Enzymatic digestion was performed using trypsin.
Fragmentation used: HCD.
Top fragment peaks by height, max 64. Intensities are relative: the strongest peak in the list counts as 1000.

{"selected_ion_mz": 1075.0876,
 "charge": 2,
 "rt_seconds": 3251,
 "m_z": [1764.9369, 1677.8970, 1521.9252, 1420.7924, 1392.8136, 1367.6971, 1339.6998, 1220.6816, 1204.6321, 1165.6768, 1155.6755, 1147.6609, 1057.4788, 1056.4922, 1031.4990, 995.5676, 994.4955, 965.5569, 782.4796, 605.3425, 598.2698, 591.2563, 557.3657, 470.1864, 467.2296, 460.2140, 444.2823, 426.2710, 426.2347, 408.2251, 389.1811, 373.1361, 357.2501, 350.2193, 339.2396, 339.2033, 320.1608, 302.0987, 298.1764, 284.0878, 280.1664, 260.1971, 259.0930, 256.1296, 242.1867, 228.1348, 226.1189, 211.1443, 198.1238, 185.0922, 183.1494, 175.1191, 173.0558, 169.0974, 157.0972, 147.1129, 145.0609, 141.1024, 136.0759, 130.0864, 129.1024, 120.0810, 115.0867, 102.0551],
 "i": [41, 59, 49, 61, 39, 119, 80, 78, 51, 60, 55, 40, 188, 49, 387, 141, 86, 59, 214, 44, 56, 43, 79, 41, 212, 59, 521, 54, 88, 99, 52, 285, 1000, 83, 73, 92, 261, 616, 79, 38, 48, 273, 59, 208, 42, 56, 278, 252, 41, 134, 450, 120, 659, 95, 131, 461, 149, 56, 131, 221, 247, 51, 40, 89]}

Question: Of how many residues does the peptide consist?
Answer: 19 residues.

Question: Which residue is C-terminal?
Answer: Lysine (K)

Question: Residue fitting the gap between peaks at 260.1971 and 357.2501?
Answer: The spacing comes out at 97.0530. That corresponds to proline (P), residue mass 97.0528.

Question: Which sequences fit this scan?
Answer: [Carbamyl]-EEAPASPLRPLYPQISPLK (firm)

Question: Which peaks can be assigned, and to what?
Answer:
| m/z | ion |
|---|---|
| 357.2501 | y3 |
| 173.0558 | b1 |
| 302.0987 | b2 |
| 444.2823 | y4 |
| 147.1129 | y1 |
| 183.1494 | internal PL-CO |
| 373.1361 | b3 |
| 226.1189 | internal PQ |
| 260.1971 | y2 |
| 211.1443 | internal PL |
| 129.1024 | y1-H2O |
| 130.0864 | y1-NH3 |
| 782.4796 | y7 |
| 256.1296 | internal PAS |
| 145.0609 | a1 |
| 185.0922 | internal SP |
| 136.0759 | Imm-Y |
| 157.0972 | internal SP-CO |
| 1367.6971 | b12 |
| 169.0974 | internal AP |
| 339.2033 | internal PQI |
| 102.0551 | Imm-E |
| 426.2347 | internal PQIS |
| 994.4955 | b9 |
| 1339.6998 | a12 |
| 557.3657 | y5 |
| 298.1764 | internal SPL |
| 339.2396 | y3-H2O |
| 141.1024 | internal AP-CO |
| 1155.6755 | y10 |
| 426.2710 | y4-H2O |
| 389.1811 | internal YPQ |
| 1204.6321 | b11 |
| 1521.9252 | y13 |
| 280.1664 | internal SPL-H2O |
| 242.1867 | y2-H2O |
| 198.1238 | internal PQ-CO |
| 470.1864 | b4 |
| 284.0878 | b2-H2O |

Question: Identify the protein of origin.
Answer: Forkhead box protein K1 (FOXK1, P85037), residues 208 to 226.